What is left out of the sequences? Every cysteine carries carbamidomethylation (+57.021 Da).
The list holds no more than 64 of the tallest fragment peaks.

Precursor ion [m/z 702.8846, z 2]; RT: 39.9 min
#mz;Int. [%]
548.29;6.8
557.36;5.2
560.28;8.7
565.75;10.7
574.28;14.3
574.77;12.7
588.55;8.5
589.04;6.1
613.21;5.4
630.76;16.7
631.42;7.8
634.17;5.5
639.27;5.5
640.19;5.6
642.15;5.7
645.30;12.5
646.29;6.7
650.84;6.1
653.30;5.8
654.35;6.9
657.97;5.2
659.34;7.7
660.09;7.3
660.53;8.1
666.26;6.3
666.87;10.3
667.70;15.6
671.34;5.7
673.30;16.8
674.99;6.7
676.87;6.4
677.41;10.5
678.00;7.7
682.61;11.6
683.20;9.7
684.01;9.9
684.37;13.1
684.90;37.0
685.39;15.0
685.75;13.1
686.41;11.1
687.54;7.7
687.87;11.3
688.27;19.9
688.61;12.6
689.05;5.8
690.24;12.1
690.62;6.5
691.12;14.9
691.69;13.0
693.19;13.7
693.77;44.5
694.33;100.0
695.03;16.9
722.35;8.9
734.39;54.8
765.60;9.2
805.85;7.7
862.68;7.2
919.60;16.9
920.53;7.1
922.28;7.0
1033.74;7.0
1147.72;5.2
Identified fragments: 548.29 y4 | 574.28 y10^2+ | 653.30 b7-H2O | 654.35 b7-NH3 | 659.34 y5-H2O | 671.34 b7 | 677.41 y5 | 693.77 prec-H2O^2+ | 734.39 y6 | 919.60 y8 | 920.53 y8 isotope | 1147.72 y10
What it could be:
#1 GSLNNGKGEFLLR: 99%
PTMs: none; Share of listed intensity explained: 23%; Bond coverage: 5 of 12; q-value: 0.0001; Precursor neutral mass: 1403.755 Da; Order not shown by the fragments: G1-L3, G6-K7, F10-R13

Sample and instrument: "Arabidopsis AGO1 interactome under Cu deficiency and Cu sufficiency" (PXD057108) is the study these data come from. The material is from Arabidopsis thaliana. Sample conditions: strain: Col-0; material: seedlings; time: 12 days growth; extract: Strep-Tactin affinity purification of TST-AGO1 complexes. Enzyme used for proteolysis: trypsin. The mass spectrometer used was Orbitrap Fusion, with CID as the fragmentation method. The fragment scans are low resolution (about ±0.5 m/z).